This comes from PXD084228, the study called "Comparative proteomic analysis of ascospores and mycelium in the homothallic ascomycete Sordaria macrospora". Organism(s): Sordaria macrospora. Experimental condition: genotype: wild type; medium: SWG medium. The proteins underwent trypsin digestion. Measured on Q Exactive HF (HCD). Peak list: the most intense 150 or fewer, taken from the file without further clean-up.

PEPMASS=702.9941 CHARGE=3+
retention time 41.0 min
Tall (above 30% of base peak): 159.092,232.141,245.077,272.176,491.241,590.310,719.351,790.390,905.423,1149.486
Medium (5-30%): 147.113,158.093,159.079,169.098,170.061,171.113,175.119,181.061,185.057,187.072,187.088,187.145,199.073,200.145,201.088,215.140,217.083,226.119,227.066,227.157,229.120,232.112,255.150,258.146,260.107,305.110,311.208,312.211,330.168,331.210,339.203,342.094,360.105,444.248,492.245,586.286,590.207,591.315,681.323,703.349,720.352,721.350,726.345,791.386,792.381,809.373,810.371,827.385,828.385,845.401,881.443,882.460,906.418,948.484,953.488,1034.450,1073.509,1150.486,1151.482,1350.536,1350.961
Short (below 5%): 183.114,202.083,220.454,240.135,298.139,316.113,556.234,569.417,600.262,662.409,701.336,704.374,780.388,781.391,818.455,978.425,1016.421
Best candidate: LGVNSDGTTIDEDAEVC[Carbamidomethyl]VGR
ID confidence: 99%
Modifications: carbamidomethylation on C17 | Formula: C84H139N25O36S | Calculated mass: 2105.9535 Da | Mass error: +3.3 ppm | Bond coverage: 13 of 19 | Source protein: Fumarate reductase (SMACR_07424, A0A8S8ZMB7)
Identified fragments: 158.093 -> y1-NH3; 159.079 -> GT internal; 171.113 -> b2; 175.119 -> y1; 187.072 -> DA internal; 187.145 -> TI-CO internal; 201.088 -> AE internal; 202.083 -> NS internal; 215.140 -> TI internal; 217.083 -> DE-CO internal; 227.066 -> DE-H2O internal; 229.120 -> ID internal; 232.112 -> VC[Carbamidomethyl]-CO internal; 232.141 -> y2; 245.077 -> DE internal; 260.107 -> VC[Carbamidomethyl] internal; 316.113 -> EDA internal; 330.168 -> TID internal; 331.210 -> y3; 342.094 -> DED-H2O internal; 360.105 -> DED internal; 491.241 -> y4; 492.245 -> y4 M+1; 586.286 -> b6; 590.310 -> y5; 591.315 -> y5 M+1; 701.336 -> y6-H2O; 719.351 -> y6; 720.352 -> y6 M+1; 721.350 -> y6 M+2; 726.345 -> b8-H2O; 790.390 -> y7; 791.386 -> y7 M+1; 827.385 -> b9-H2O; 828.385 -> b9-H2O M+1; 845.401 -> b9; 905.423 -> y8; 1034.450 -> y9; 1073.509 -> b11; 1149.486 -> y10; 1150.486 -> y10 M+1; 1151.482 -> y10 M+2